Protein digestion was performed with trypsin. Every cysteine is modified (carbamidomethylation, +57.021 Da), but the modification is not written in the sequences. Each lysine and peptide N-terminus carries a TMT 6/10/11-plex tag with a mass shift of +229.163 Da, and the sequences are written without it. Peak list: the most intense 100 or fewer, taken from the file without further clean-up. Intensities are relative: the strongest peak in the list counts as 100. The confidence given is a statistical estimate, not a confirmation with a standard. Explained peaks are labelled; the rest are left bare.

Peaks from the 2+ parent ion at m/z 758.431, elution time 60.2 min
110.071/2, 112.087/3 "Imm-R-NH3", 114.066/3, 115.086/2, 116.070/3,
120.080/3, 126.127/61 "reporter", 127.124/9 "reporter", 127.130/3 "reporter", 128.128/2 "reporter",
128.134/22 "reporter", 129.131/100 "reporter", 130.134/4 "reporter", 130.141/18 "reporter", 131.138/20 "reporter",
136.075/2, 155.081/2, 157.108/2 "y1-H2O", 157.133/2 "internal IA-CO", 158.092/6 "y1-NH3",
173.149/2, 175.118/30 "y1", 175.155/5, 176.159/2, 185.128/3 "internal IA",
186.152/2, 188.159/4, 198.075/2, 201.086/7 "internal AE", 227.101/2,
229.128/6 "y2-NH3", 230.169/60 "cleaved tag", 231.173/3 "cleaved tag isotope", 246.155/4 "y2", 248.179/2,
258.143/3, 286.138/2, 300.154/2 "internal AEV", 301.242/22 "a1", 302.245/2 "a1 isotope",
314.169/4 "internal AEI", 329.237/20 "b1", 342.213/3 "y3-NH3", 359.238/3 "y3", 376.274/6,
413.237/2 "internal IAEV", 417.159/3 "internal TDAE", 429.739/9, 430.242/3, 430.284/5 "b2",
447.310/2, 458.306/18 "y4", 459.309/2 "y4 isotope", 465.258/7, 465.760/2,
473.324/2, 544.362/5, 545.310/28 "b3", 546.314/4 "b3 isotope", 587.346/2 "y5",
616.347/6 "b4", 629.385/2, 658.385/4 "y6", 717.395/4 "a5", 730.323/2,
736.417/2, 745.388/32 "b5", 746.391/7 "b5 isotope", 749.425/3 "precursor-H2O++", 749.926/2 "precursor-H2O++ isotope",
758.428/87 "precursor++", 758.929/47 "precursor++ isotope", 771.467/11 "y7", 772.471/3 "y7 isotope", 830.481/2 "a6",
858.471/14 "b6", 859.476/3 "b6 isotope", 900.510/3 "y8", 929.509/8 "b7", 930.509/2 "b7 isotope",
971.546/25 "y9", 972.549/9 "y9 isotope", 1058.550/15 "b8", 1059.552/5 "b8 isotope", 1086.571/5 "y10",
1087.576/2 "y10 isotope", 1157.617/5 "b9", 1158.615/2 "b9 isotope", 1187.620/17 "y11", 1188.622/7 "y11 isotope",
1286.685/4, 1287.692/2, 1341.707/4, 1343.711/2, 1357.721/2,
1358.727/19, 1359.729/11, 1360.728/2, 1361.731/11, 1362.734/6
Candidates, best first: {"VTDAEIAEVLAR": "99%"}
Modified residues: only the fixed ones
Intensity explained: 85%
Backbone bonds with an ion: 11 of 11
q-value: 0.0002
Observed mass: 1514.847 Da
Order taken from the database: none